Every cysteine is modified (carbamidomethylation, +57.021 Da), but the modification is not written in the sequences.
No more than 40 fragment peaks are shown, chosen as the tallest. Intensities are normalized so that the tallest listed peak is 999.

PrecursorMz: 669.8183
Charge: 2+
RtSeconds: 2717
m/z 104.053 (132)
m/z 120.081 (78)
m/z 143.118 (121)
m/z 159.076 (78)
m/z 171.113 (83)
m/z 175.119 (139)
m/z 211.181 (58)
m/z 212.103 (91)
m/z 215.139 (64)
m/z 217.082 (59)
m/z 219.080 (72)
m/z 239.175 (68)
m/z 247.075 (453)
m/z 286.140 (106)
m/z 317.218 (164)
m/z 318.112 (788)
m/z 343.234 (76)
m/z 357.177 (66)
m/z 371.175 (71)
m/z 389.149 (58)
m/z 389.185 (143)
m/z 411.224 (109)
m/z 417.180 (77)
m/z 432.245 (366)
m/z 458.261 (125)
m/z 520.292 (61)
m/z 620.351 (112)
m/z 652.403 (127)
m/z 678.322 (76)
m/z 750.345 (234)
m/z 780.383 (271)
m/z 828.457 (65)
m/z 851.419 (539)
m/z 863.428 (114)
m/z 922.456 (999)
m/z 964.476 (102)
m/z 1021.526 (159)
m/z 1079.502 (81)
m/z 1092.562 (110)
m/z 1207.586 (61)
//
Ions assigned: 175.119 -> y1 +R | 620.351 -> y5 | 780.383 -> y6 +C | 851.419 -> y7 +A | 922.456 -> y8 +A | 1021.526 -> y9 +V | 1092.562 -> y10 +A | 1207.586 -> y11 +N(deam) | 247.075 -> b2 +MN(deam) | 318.112 -> b3 +A | 417.180 -> b4 +V | 219.080 -> a2 | 389.185 -> a4 | 143.118 -> internal AV-CO | 171.113 -> internal AV | 286.140 -> internal N(deam)AV | 357.177 -> internal N(deam)AVA | 104.053 -> Imm-M | 120.081 -> Imm-F
Assignment: MN(deam)AVAACFNALR [0.99]
Modified residues: deamidation on N2; Explained intensity: 67%; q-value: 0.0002; Protein: Tryptophan synthase alpha chain (trpA, P77960); Observed mass: 1337.622 Da; Stretches of unproven order: F8-L11

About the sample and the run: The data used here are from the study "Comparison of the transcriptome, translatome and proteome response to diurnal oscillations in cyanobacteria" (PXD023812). The sample under study is from Synechocystis sp. PCC 6803 substr. GT-I. Sample conditions: strain: PCC 6803 substrain GT-I; material: cells; medium: BG-11; setting: turbidostat photobioreactor, artificial day-night light regime, 7% CO2. Digestion enzyme: trypsin. Instrument: Q Exactive HF; fragmentation: HCD.